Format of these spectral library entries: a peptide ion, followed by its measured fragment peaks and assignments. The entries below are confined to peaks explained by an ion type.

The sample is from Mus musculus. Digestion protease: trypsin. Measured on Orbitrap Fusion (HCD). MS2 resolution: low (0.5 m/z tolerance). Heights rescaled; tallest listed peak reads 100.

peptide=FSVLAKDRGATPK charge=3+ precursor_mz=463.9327
[120.26, 56] immonium F; [129.06, 100] y1-H2O; [147.16, 65] y1
[207.07, 48] a2; [226.15, 26] y2-H2O; [235.10, 37] b2
[244.15, 54] y2; [372.26, 24] b7-H2O 2+; [386.00, 23] y11 3+
[472.44, 47] y9 2+; [528.82, 90] y10 2+; [578.42, 62] y11 2+
[622.07, 94] y12 2+; [629.53, 18] y6; [943.51, 16] y9
Match probability: 99%